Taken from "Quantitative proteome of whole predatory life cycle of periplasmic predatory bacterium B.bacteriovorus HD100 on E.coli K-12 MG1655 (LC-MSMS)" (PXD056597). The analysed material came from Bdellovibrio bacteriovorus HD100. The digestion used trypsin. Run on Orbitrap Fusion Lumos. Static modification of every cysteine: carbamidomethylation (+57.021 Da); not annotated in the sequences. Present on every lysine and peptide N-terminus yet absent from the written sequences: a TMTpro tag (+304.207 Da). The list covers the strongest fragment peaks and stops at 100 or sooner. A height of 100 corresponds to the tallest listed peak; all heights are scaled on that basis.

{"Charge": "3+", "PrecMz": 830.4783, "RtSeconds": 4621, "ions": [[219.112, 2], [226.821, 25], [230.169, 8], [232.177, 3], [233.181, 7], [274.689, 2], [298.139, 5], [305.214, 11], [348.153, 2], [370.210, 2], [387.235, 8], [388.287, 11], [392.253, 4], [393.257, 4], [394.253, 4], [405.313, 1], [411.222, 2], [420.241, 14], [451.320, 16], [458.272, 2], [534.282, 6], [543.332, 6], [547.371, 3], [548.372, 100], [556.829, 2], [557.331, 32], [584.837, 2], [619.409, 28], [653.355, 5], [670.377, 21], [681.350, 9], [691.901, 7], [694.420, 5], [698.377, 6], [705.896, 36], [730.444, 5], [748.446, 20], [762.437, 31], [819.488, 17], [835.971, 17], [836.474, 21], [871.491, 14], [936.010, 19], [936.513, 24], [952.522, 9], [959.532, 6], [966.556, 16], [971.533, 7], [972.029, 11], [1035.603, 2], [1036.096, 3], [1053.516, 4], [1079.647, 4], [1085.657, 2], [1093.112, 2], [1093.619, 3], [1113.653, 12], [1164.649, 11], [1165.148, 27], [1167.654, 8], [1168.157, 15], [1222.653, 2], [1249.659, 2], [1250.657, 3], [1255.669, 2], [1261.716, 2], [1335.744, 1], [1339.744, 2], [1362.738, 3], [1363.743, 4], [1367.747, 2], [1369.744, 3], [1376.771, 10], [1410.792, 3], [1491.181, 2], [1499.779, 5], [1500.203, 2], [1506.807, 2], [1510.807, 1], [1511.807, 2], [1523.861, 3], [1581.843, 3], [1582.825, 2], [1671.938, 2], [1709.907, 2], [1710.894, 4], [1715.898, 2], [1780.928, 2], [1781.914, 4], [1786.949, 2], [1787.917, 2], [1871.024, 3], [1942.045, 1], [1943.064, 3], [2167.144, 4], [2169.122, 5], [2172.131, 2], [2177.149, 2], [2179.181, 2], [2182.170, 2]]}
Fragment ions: 451.320 -> y1 +K, 548.372 -> y2 +P, 274.689 -> y2 2+, 619.409 -> y3 +A, 748.446 -> y4 +E, 819.488 -> y5 +A, 966.556 -> y6 +F, 1079.647 -> y7 +I, 1376.771 -> y10 +PEA, 1035.603 -> y13 2+ +NFK, 420.241 -> b1 +D, 534.282 -> b2 +N, 681.350 -> b3 +F, 1113.653 -> b4 +K, 557.331 -> b4 2+, 1339.744 -> b6 +PE, 670.377 -> b6 2+, 1410.792 -> b7 +A, 705.896 -> b7 2+, 1523.861 -> b8 +I, 762.437 -> b8 2+, 835.971 -> b9 2+ +F, 871.491 -> b10 2+ +A, 1871.024 -> b11 +E, 936.010 -> b11 2+, 1942.045 -> b12 +A, 971.533 -> b12 2+, 730.444 -> y4-H2O, 1261.716 -> y9-H2O, 653.355 -> a3, 1085.657 -> a4, 219.112 -> int(FA), 298.139 -> int(PEA), 348.153 -> int(FAE), 411.222 -> int(PEAI), 694.420 -> int(NFK), 305.214 -> cleaved tag, 836.474 -> b9 2+ iso1, 936.513 -> b11 2+ iso1, 972.029 -> b12 2+ iso1, 1036.096 -> y13 2+ iso1
Match: DNFKPEAIFAEAPK
Confidence: 99%
Molecular formula: C97[13C]21H184N20[15N]6O31 | Monoisotopic mass: 2488.4147 Da | Error: -0.7 ppm | Matched intensity: 67% | Species: Bdellovibrio bacteriovorus | Observed mass: 2488.413 Da | Residues whose order the peaks leave open: P5-E6